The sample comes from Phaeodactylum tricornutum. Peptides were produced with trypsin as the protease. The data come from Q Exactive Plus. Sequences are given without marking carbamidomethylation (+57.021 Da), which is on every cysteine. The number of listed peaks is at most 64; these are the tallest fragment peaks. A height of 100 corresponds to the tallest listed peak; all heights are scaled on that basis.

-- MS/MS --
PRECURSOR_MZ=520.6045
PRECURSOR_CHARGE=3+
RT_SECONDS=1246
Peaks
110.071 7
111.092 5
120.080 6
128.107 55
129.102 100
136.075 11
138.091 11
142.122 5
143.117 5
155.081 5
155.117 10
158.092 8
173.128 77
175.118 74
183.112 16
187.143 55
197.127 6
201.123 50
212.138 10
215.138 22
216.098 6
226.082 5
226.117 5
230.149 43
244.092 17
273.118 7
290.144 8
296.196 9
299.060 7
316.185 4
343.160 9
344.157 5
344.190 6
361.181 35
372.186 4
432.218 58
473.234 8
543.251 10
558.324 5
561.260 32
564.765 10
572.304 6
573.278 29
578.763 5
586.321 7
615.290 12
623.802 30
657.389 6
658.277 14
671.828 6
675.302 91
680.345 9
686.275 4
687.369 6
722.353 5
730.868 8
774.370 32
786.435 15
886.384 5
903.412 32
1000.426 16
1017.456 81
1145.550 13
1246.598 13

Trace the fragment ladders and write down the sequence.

In neutral form, the 3+ precursor at m/z 520.6045 has a mass of 1558.792 Da.

y series, reading in from the C-terminus, initial value water plus a proton (19.018):
y1 175.118: +156.100 = R
y2 290.144: +115.026 = D
y3 361.181: +71.037 = A
y4 432.218: +71.037 = A
y5 561.260: +129.042 = E
y6 675.302: +114.042 = N
y7 774.370: +99.068 = V
y8 903.412: +129.042 = E
y9 1017.456: +114.044 = N
y10 1145.550: +128.094 = K
y11 1246.598: +101.048 = T
Last y ion to whole peptide (MH+): 313.20 = an unread stretch

b series, read from the N-terminus, starting from a proton (1.007):
b2 201.123: +200.116 = a gap that may be L/I + S, or T + V (this step gives no order)
b? 657.389: +456.266 = an unread stretch
b? 786.435: +129.046 = E

Across the two ladders, b 201.123 to the complement of y 1246.598: 113.09 = L/I

Reading, N- to C-terminus: {200.116}LTKNEVNEAADR (unresolved stretches are given as masses). Any L could be I.

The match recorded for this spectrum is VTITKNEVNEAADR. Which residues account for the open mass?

- VT: calculated 200.116, observed 200.116
The peptide's calculated mass is 1558.795 Da.

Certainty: 0.99
Interpreted peaks:
675.302: y6
1017.456: y9
173.128: a2
175.118: y1
432.218: y4
187.143: int TI-CO
201.123: b2
230.149: int TK
361.181: y3
774.370: y7
561.260: y5
903.412: y8
623.802: y11++
573.278: y10++
215.138: int TI
244.092: int NE
1000.426: y9-NH3
183.112: b2-H2O
786.435: b7
658.277: y6-NH3
1246.598: y11
1145.550: y10
615.290: y11-NH3++
543.251: y5-H2O
564.765: y10-NH3++
212.138: int TK-H2O
680.345: y12++
296.196: b3-H2O
343.160: int NEV
730.868: y13++
290.144: y2
473.234: int TKNE
158.092: y1-NH3
273.118: y2-NH3
344.190: int TKN
197.127: int TI-H2O
657.389: b6
671.828: y12-NH3++
216.098: int NE-CO
722.353: y13-NH3++
344.157: y3-NH3
886.384: y8-NH3
226.082: int NE-H2O
372.186: int KNE
316.185: int TIT